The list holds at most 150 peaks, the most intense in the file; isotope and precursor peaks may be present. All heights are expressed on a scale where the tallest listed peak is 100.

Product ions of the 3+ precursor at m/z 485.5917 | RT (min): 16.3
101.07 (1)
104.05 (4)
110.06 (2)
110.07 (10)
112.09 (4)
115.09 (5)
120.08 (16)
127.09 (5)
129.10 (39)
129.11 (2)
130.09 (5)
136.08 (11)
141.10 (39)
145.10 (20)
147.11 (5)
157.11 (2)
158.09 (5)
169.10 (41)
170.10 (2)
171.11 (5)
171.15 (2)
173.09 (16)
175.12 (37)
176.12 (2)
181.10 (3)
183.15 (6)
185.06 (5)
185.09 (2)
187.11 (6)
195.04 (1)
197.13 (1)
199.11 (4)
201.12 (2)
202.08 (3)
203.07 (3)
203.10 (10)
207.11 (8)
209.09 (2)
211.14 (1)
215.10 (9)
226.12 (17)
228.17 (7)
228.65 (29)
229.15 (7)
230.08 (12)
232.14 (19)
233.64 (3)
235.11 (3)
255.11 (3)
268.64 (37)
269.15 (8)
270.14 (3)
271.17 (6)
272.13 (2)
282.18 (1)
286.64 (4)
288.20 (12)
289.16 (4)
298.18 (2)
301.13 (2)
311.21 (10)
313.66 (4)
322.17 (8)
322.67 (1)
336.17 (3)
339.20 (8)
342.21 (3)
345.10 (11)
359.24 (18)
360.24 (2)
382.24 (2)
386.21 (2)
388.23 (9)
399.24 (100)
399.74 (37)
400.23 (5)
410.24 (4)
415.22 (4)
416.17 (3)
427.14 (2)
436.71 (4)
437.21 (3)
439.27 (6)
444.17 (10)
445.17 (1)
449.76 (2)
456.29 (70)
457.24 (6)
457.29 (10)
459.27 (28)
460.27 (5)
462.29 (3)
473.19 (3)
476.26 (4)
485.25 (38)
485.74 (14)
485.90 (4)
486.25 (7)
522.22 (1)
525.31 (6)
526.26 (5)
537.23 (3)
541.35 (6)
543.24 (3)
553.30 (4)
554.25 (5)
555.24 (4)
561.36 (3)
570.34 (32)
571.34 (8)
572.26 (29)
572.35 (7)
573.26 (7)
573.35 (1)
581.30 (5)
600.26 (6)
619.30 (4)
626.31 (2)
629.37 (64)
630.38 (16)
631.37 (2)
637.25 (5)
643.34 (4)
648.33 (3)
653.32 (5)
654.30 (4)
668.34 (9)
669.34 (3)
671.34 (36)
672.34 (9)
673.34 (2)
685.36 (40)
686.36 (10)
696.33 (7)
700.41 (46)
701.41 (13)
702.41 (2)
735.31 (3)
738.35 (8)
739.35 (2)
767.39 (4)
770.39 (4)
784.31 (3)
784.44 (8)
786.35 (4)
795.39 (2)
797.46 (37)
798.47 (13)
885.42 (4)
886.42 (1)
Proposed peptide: VKNDDVVDNPAIR
How sure: 98%
Lower-ranked matches: none found
PTMs: none
Chemical formula: C61H103N19O22
Calculated mass: 1453.7525 Da
Explained intensity: 31%
Bonds covered: 11 of 12
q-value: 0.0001
Protein: Uncharacterized protein (MXAN_5391, Q1D1D5)
Protein positions: 413-425
Residues whose order the peaks leave open: V1-K2
Peak labels:
m/z 112.09: imm R-NH3
m/z 129.11: imm R
m/z 157.11: y(1)-H2O
m/z 158.09: y(1)-NH3
m/z 175.12: y(1)
m/z 176.12: y(1) isotope
m/z 211.14: b(2)-NH3
m/z 228.17: b(2)
m/z 228.65: y(4)²⁺
m/z 229.15: y(4)²⁺ isotope
m/z 271.17: y(2)-NH3
m/z 282.18: int(PAI)
m/z 286.64: b(5)²⁺
m/z 288.20: y(2)
m/z 336.17: b(6)²⁺
m/z 342.21: b(3)
m/z 345.10: int(NDD)
m/z 359.24: y(3)
m/z 360.24: y(3) isotope
m/z 439.27: y(4)-NH3
m/z 444.17: int(NDDV)
m/z 445.17: int(NDDV) isotope
m/z 456.29: y(4)
m/z 457.24: b(4)
m/z 457.29: y(4) isotope
m/z 553.30: y(5)-NH3
m/z 554.25: b(5)-H2O
m/z 555.24: b(5)-NH3
m/z 570.34: y(5)
m/z 571.34: y(5) isotope
m/z 572.26: b(5)
m/z 573.26: b(5) isotope
m/z 653.32: b(6)-H2O
m/z 654.30: b(6)-NH3
m/z 668.34: y(6)-NH3
m/z 669.34: y(6)-NH3 isotope
m/z 671.34: b(6)
m/z 672.34: b(6) isotope
m/z 685.36: y(6)
m/z 686.36: y(6) isotope

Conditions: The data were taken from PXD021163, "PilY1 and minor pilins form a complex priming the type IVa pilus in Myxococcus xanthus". Species: Myxococcus xanthus DK 1622. Recorded for this sample: strain: DK1622 derivative. Proteins were digested with trypsin. Instrument: Q Exactive.